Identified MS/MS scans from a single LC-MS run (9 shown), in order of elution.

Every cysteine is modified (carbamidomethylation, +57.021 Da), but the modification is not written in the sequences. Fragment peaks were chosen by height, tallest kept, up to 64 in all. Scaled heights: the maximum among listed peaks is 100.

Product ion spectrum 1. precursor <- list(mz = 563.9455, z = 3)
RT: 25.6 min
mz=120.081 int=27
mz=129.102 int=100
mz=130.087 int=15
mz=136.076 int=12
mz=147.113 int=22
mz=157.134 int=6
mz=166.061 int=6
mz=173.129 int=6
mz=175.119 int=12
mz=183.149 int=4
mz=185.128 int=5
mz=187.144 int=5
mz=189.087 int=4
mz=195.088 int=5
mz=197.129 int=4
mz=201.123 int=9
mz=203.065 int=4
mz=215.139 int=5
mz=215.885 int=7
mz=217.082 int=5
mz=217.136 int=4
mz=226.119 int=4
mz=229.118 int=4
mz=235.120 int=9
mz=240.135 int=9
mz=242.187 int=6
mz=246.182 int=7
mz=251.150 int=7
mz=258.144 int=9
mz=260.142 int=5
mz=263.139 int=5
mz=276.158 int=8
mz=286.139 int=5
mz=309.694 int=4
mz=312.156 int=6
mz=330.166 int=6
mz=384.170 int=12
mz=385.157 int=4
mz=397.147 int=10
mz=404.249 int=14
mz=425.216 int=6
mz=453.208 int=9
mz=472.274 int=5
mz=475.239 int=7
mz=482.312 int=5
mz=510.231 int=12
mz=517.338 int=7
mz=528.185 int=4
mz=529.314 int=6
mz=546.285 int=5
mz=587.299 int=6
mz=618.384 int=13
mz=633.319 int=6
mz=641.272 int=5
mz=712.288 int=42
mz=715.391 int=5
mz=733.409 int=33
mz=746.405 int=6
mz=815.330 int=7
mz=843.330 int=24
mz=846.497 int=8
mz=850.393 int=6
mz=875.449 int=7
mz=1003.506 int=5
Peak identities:
129.10,y1-18
130.09,y1-17
147.11,y1
203.07,b2
258.14,y2-18
276.16,y2
309.69,y5(2+)
312.16,int(LDT-18)
330.17,int(LDT)
397.15,int(HGSD)
404.25,y3
425.22,a4
453.21,b4
472.27,int(TLKE)
510.23,b5
517.34,y4
618.38,y5
712.29,b7
715.39,y6-18
733.41,y6
815.33,a8
843.33,b8
846.50,y7
Candidate: SDIHGSDMLDTLKEK at M+1
Confidence: near certain
Competing matches: none found
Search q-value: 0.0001
Protein: Eukaryotic translation initiation factor 5A (EmuJ_000749800, A0A068YCD1)
Position in protein: 131-145
Species: Echinococcus multilocularis
Order not fixed by the main ion series: S1-D2, I3-H4, S6-D7

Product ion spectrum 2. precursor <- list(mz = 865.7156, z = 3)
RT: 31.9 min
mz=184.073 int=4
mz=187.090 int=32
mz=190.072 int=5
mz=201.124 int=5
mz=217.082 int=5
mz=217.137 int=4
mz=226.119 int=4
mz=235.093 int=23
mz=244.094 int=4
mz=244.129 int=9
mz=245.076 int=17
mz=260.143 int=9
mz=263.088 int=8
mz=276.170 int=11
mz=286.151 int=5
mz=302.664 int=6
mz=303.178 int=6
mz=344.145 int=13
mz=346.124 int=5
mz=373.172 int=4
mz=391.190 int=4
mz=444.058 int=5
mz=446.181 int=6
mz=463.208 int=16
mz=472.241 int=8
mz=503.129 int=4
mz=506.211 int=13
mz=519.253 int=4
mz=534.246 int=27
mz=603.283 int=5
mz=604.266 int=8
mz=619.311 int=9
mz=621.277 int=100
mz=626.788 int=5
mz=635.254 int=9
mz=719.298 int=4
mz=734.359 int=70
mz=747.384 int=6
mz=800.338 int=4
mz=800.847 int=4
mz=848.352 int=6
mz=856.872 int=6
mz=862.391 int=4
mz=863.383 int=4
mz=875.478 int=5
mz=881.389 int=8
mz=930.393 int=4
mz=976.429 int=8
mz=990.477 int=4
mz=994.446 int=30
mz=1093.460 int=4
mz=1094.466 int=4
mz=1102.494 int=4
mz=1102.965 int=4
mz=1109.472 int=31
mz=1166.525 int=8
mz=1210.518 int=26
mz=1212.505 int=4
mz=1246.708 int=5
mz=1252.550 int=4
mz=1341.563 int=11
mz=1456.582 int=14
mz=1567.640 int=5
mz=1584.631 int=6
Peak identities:
187.09,b3-18(2+)
201.12,int(LS)
217.08,int(TD)
235.09,a2
244.09,int(QD)
244.13,int(KD)
245.08,b2-18
260.14,int(MK)
263.09,b2
276.17,int(FK)
286.15,y2-17
303.18,y2
344.15,int(DEV)
346.12,int(TDE)
373.17,b3-18
446.18,y3-17
463.21,y3
472.24,int(KDEV)
506.21,b4
519.25,int(FKQD)
534.25,y4
621.28,y5
626.79,b10(2+)
635.25,b5
734.36,y6
800.34,b13(2+)
848.35,y14-17(2+)
856.87,y14(2+)
863.38,b7-18
881.39,b7
930.39,b15(2+)
976.43,y8-18
994.45,y8
1093.46,y18-17(2+)
1109.47,y9
1210.52,y10
1341.56,y11
1456.58,y12
1584.63,y13
Candidate: MMKDEVFKQDMTDEMLSACQR at M+2
Confidence: near certain
Competing matches: none found
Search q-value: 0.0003
Protein: Dynein light chain (EmuJ_000683300, A0A068YAT4)
Position in protein: 6-26
Species: Echinococcus multilocularis
Order not fixed by the main ion series: K3-D4, V6-F7, E14-M15, Q20-R21

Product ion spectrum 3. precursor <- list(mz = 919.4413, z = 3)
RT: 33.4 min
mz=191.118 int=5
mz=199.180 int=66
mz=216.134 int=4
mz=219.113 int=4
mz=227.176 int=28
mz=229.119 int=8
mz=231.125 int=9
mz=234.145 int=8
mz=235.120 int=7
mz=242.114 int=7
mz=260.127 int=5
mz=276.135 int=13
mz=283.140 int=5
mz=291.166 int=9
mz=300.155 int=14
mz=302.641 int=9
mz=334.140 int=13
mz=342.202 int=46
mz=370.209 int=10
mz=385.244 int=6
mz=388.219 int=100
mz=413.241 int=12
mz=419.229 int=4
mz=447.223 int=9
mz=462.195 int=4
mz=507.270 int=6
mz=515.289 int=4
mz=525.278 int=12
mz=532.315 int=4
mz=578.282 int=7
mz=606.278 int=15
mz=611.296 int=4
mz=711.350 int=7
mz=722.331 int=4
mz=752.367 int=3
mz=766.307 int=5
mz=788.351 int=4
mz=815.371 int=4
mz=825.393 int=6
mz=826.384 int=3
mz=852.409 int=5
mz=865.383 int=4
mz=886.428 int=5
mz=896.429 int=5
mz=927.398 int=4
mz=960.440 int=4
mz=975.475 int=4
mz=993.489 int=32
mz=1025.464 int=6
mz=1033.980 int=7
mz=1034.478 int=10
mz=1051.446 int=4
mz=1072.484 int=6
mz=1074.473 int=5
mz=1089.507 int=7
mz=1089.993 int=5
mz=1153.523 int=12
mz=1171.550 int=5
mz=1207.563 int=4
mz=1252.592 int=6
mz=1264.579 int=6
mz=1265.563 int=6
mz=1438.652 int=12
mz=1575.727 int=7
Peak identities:
191.12,int(AF-28)
199.18,a2
216.13,y2-18
219.11,int(AF)
227.18,b2
229.12,int(LD)
234.15,y2
235.12,int(HP)
242.11,int(PGS)
276.14,int(FQ)
283.14,int(PAN)
291.17,y3
300.16,int(LDA)
334.14,int(DAF)
342.20,b3
370.21,y4-18
385.24,a4
388.22,y4
413.24,b4
447.22,int(LDAF)
462.20,int(DAFQ)
507.27,y5-18
525.28,y5
606.28,int(PANWH)
711.35,y6
788.35,y14(2+)
825.39,y7
852.41,y15(2+)
896.43,y8
960.44,y17(2+)
975.48,y9-18
993.49,y9
1025.46,y18-17(2+)
1033.98,y18(2+)
1034.48,b9-17
1089.51,y19-17(2+)
1153.52,y10
1171.55,y20(2+)
1252.59,y11
1264.58,y22(2+)
1438.65,y13
1575.73,y14
Candidate: LLDAFQFTDKHGEVCPANWHPGSK at M+2
Confidence: very likely
Competing matches: none found
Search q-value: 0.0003
Order not fixed by the main ion series: F5-Q6, T8-D9, G12-E13, S23-K24

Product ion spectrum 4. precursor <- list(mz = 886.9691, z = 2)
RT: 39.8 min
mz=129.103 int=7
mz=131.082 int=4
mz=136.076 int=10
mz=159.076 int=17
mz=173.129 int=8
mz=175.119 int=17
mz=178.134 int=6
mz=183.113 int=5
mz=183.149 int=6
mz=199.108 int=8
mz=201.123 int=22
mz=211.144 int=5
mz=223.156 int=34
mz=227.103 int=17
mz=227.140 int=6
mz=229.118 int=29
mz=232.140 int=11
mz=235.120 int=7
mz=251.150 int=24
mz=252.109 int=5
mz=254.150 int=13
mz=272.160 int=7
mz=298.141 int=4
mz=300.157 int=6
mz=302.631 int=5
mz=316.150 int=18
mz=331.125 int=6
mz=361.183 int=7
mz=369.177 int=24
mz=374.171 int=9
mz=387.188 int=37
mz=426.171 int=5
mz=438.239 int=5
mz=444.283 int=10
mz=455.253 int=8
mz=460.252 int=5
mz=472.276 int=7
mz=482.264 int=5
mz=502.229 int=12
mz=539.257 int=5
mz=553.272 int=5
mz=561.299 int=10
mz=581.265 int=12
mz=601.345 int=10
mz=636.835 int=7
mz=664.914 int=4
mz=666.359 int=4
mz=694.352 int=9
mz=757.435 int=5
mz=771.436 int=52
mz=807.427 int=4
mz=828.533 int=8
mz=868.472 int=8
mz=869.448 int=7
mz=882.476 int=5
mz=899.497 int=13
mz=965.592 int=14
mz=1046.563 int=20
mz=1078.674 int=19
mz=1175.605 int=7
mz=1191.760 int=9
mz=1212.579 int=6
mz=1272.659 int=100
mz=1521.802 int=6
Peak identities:
131.08,a2
159.08,b2
173.13,int(SI-28)
175.12,y1
183.11,int(SI-18)
183.15,int(LP-28)
199.11,int(PE-28)
201.12,int(SI)
211.14,int(LP)
227.10,int(PE)
229.12,int(ID)
232.14,y2
254.15,b3-18
272.16,b3
298.14,int(SID-18)
316.15,int(SID)
361.18,y3
369.18,b4-18
374.17,int(PEF)
387.19,b4
460.25,y4
482.26,b5-18
502.23,int(PEFQ)
561.30,y5
636.84,y11(2+)
771.44,y7
807.43,y14(2+)
882.48,y8-17
899.50,y8
1046.56,y9
1175.61,y10
1272.66,y11
Candidate: ASIDLPEFQPITVEGR at M+1
Confidence: near certain
Competing matches: none found
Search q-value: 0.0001
Protein: SURF1-like protein (EmuJ_000425750, A0A068Y4C8)
Position in protein: 88-103
Species: Echinococcus multilocularis
Order not fixed by the main ion series: A1-S2, P10-I11

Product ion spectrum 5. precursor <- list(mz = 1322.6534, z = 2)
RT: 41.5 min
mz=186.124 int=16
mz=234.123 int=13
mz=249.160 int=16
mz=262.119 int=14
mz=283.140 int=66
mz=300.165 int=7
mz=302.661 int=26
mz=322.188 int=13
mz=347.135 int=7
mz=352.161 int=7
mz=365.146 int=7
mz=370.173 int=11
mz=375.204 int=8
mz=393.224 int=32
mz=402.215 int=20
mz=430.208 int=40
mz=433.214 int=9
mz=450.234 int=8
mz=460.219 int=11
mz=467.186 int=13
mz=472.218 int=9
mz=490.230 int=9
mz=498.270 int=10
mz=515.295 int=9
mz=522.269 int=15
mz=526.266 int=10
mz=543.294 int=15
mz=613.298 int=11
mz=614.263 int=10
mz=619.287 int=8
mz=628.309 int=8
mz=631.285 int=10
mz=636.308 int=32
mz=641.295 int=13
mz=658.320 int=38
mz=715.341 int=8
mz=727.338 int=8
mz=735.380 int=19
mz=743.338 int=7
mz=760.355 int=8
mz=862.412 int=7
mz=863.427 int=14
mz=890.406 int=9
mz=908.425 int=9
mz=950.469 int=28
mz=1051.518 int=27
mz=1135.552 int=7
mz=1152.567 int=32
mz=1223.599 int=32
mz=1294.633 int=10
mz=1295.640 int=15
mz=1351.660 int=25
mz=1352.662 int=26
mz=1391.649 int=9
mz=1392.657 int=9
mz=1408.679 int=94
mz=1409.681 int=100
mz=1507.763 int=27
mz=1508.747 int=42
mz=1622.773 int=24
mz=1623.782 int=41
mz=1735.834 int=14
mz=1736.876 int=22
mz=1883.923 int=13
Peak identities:
234.12,int(NF-28)
249.16,a2
262.12,int(NF)
283.14,int(PAN)
322.19,y2
365.15,int(YGGS)
370.17,int(SPAN)
375.20,int(NFL)
393.22,y3
430.21,int(PANF)
460.22,b5-18
490.23,int(NFLD)
522.27,y4
543.29,int(PANFL)
619.29,y5-17
628.31,b7-18
636.31,y5
658.32,int(PANFLD)
735.38,y6
743.34,b8-17
760.36,b8
863.43,y7
890.41,b9-17
950.47,y8
1051.52,y9
1135.55,b11
1152.57,y10
1223.60,y11
1294.63,y12
1295.64,y12 13C
1351.66,y13
1352.66,y13 13C
1391.65,y14-17
1392.66,y14-17 13C
1408.68,y14
1409.68,y14 13C
1507.76,y15
1622.77,y16
1623.78,y16 13C
1735.83,y17
Candidate: LYGGSPANFLDVGGAATTSQVNEAFR at M+2
Confidence: near certain
Competing matches: none found
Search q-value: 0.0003
Protein: Succinate--CoA ligase [ADP-forming] subunit beta, mitochondrial (EmuJ_000519200, A0A068XZR5)
Position in protein: 312-337
Species: Echinococcus multilocularis
Order not fixed by the main ion series: L1-N8, F25-R26

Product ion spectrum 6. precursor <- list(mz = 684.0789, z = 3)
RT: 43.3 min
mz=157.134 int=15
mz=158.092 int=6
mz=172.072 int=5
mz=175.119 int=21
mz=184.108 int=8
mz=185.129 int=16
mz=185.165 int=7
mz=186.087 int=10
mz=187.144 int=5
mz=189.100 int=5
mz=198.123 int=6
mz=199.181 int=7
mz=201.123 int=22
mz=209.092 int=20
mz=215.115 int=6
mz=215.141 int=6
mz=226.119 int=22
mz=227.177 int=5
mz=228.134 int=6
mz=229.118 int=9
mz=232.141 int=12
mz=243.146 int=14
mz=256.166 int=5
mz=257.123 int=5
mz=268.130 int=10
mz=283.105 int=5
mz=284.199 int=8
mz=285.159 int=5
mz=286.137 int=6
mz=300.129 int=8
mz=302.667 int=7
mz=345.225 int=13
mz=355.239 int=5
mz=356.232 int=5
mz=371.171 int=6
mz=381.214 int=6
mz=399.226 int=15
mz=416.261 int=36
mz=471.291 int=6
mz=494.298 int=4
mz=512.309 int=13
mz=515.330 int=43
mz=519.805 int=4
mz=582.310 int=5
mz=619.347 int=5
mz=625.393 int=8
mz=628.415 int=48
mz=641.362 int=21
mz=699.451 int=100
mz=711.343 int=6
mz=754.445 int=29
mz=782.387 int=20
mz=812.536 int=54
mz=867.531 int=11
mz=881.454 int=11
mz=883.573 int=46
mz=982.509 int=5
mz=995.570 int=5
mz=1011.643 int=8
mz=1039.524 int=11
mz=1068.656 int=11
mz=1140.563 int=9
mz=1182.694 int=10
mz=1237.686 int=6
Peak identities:
157.13,int(AI-28)
158.09,y1-17
172.07,int(NG)
175.12,y1
185.13,int(AI)
186.09,int(GQ)
187.14,int(TL-28)
199.18,int(LL-28)
215.12,y2-17
215.14,int(TL)
226.12,b2-17
227.18,int(LL)
228.13,int(LN)
232.14,y2
243.15,b2
256.17,int(AIA)
257.12,int(GQA)
284.20,int(ALV)
285.16,int(LNG)
300.13,int(NGQ)
345.23,y3
371.17,int(NGQA)
399.23,int(PSTL)
416.26,y4
512.31,int(PSTLL)
515.33,y5
519.81,b10(2+)
619.35,b12(2+)
625.39,int(PSTLLL)
628.42,y6
641.36,b6
699.45,y7
754.45,b7
812.54,y8
867.53,b8
883.57,y9
1068.66,y11
1182.69,y12
1237.69,b12
Candidate: NKPSTLLLNGQAIALVALGR at M+1
Confidence: near certain
Competing matches: none found
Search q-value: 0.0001
Protein: Coatomer subunit epsilon (EmuJ_000981700, A0A068YC43)
Position in protein: 201-220
Species: Echinococcus multilocularis
Order not fixed by the main ion series: N1-K2, P3-L6

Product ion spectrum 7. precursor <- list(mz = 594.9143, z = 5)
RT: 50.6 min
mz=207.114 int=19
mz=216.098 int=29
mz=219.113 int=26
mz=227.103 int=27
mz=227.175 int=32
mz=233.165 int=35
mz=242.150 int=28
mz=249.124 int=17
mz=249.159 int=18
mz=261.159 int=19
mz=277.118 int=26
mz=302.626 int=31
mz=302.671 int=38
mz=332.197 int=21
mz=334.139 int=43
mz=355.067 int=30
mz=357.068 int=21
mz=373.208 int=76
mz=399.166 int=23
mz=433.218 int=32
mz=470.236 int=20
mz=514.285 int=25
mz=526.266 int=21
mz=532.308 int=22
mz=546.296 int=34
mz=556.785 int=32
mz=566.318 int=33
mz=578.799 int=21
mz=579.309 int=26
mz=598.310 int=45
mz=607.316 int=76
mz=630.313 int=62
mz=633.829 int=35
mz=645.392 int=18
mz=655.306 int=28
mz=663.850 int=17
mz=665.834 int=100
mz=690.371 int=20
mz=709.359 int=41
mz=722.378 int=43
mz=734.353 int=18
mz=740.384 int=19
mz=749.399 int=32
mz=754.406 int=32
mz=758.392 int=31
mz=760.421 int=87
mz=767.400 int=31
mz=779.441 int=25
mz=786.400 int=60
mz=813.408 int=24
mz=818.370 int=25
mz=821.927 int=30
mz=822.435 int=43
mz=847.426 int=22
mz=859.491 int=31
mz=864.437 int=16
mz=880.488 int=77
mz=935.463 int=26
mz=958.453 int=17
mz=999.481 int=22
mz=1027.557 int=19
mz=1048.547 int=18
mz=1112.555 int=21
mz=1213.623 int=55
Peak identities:
219.11,int(AF)
227.10,int(PE)
233.17,int(LF-28)
242.15,int(GLA)
249.12,int(FE-28)
261.16,int(LF)
277.12,int(FE)
332.20,int(IAF)
334.14,int(FEG)
373.21,y3
470.24,b4
514.29,b9(2+)
556.79,y9(2+)
578.80,b10(2+)
598.31,b11-18(2+)
607.32,b11(2+)
630.31,y10(2+)
663.85,b12(2+)
665.83,y11(2+)
690.37,b13-18(2+)
722.38,y12(2+)
749.40,b7-18
754.41,b15-18(2+)
767.40,b7
786.40,y14(2+)
813.41,y6
821.93,y15(2+)
822.44,y15(2+) 13C
864.44,y7-64
880.49,b8
999.48,y8
1027.56,b9
1112.56,y9
1213.62,b11
Candidate: TPDRPLSLFEGLAGAIAFLADM[Oxidation]RHPEK at M+2
Confidence: near certain
Competing matches: none found
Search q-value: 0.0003
Protein: Lanc protein (EmuJ_001073250, A0A068YE30)
Position in protein: 385-411
Species: Echinococcus multilocularis
Order not fixed by the main ion series: T1-R4, P5-S7, G14-A15, A20-D21, M22-H24, P25-K27

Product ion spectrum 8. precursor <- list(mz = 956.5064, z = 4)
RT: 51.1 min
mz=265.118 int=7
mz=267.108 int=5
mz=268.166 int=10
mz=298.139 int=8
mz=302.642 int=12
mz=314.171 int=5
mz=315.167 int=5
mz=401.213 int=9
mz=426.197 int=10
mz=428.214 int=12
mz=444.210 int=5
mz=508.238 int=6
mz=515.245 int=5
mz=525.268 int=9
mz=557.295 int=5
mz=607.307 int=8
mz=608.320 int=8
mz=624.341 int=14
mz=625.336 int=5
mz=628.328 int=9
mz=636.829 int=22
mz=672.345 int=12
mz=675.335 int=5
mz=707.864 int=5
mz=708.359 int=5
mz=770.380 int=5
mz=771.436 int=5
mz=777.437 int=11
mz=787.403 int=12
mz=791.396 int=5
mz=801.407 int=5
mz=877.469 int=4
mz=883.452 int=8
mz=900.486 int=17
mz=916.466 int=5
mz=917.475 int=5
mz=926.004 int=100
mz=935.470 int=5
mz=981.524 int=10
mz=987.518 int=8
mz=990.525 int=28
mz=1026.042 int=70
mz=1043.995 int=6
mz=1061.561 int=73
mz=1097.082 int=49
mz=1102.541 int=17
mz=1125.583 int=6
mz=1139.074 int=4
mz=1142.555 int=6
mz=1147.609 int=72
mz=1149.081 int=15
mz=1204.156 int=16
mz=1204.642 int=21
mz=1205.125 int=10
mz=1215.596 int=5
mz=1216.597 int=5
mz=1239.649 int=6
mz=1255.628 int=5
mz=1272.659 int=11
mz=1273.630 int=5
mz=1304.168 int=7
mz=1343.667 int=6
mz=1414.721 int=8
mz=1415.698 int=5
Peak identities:
298.14,int(AEP)
314.17,b3
315.17,int(TAAA)
401.21,y3
426.20,int(VDNP)
428.21,b4
508.24,b5-17
525.27,b5
607.31,b6-17
624.34,b6
675.34,int(PVYLSD)
770.38,b7-17
777.44,y13(2+)
787.40,b7
877.47,y15(2+)
883.45,b8-17
900.49,b8
926.00,y16(2+)
981.52,y17-18(2+)
987.52,b9
990.53,y17(2+)
1026.04,y18(2+)
1061.56,y19(2+)
1097.08,y20(2+)
1102.54,b10
1125.58,y9-17
1147.61,y21(2+)
1204.16,y22(2+)
1239.65,y23(2+)
1255.63,b12-17
1272.66,b12
1414.72,b14
Candidate: VVDNPVYLSDLGAAITAAAEPAELQAVLEETRIPER at M+2
Confidence: near certain
Competing matches: none found
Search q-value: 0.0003
Protein: Lon protease homolog, mitochondrial (EmuJ_000324100, A0A068Y1B0)
Position in protein: 346-381
Species: Echinococcus multilocularis
Order not fixed by the main ion series: V1-D3, L11-G12, A22-E23, L24-I33, P34-R36

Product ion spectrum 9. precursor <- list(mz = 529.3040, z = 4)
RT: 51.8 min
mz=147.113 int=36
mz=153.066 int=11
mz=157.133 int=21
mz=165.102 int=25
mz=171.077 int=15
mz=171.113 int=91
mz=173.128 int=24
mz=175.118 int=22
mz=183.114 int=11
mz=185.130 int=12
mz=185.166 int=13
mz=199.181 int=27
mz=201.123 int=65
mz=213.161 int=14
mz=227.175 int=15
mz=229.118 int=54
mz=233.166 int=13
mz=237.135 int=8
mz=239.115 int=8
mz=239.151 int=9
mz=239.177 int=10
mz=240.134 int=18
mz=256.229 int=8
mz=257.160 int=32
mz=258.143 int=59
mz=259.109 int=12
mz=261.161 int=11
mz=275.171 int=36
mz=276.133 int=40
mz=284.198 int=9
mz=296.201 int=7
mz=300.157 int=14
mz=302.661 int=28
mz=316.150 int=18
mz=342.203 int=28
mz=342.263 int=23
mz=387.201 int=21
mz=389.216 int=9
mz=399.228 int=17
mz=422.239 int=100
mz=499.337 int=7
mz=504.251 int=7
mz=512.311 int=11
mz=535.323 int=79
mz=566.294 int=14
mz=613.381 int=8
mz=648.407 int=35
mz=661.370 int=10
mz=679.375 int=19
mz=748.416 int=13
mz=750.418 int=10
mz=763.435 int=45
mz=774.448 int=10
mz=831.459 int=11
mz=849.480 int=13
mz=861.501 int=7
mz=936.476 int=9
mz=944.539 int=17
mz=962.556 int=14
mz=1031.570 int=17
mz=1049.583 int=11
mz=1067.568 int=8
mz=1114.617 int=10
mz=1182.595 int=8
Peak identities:
147.11,y1
157.13,int(AL-28)
171.11,b2
173.13,int(LS-28)
183.11,int(LS-18)
185.13,int(AL)
185.17,int(IV-28)
199.18,int(LL-28)
201.12,int(LS)
213.16,int(IV)
227.18,int(LL)
229.12,int(LD)
233.17,int(LF-28)
237.14,int(VH)
239.12,int(HT)
257.16,y2-18
258.14,y2-17
261.16,int(LF)
275.17,y2
276.13,int(FQ)
284.20,b3
300.16,int(ALD)
316.15,int(SLD)
342.20,int(LDI)
389.22,int(LFQ)
422.24,y3
512.31,b5
535.32,y4
648.41,y5
763.44,y6
849.48,b8
Candidate: VALDIVHTLSTSLDLLFQK at M+1
Confidence: near certain
Competing matches: none found
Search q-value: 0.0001
Protein: 26S proteasome non ATPase regulatory subunit (EmuJ_000736900, A0A068Y5K8)
Position in protein: 396-414
Species: Echinococcus multilocularis
Order not fixed by the main ion series: V1-A2, D4-I5, V6-T8, L9-L13

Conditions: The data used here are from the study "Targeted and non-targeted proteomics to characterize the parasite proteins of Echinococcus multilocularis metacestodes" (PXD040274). Species of origin: Echinococcus multilocularis. Sample conditions: material: metacestode vesicle tissue; method: nanoLC C18, Q Exactive, data-dependent label-free. The proteins were cleaved with trypsin. For these spectra the fragmentation method was HCD.